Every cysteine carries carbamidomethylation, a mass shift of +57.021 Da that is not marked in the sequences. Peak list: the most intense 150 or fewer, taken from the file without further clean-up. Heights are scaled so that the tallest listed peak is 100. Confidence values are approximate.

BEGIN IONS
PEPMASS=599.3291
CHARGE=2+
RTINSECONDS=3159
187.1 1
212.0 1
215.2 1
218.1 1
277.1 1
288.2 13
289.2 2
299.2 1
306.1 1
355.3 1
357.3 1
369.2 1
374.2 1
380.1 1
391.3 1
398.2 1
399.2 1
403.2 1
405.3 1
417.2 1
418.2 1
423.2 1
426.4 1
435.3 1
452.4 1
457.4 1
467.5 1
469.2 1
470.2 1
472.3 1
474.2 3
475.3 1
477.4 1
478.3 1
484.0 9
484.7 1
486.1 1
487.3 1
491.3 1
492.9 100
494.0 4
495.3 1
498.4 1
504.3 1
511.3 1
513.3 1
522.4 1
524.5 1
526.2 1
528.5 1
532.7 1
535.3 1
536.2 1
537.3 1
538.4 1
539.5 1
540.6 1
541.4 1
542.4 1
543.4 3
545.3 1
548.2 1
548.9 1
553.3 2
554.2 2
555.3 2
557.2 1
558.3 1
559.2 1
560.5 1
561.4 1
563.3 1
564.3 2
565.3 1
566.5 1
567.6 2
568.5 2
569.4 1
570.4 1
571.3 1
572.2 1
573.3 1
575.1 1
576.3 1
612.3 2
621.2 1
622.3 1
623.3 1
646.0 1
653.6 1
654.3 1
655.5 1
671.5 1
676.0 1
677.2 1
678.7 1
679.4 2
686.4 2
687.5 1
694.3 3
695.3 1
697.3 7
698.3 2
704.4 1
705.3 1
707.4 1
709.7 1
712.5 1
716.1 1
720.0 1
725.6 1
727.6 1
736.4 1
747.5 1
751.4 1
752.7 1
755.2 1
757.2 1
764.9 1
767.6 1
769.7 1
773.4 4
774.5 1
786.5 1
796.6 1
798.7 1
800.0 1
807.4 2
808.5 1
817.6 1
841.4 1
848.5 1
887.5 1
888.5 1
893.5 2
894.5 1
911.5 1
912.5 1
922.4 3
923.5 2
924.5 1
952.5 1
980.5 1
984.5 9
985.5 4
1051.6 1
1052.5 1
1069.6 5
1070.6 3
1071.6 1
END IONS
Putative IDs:
1. KFDLAEYLAK (0.90)
Modifications: none; Formula: C57H88N12O16; Cleavages seen: 4 of 9; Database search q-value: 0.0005; Protein: IFT80/172/WDR35 TPR domain-containing protein (TCDM_09027, V5BAY3); Stretches of unproven order: D3-L4, E6-K10
Peak annotations:
- y6, 694.3
- y8 +DL, 922.4
- y9 +F, 1069.6
- b5^2, 288.2
- b6-H2O, 686.4
- y6+i, 695.3
- y8+i, 923.5
- y9+i, 1070.6

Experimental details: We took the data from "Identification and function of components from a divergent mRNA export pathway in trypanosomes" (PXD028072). Taxonomy: Trypanosoma cruzi Dm28c. The study looks for protein interactors of the mRNA export factors TcSub2 and TceIF4AIII in Trypanosoma cruzi, to find new parts of the trypanosome mRNA maturation and export machinery. Each bait purification is paired with a wild-type control purification. Recorded for this sample: strain: Dm28c; genotype: wild type. Digestion of the proteins employed trypsin. The experiment used LTQ Orbitrap XL ETD as its mass spectrometer. Fragments were measured at unit resolution, so match them within 0.5 m/z.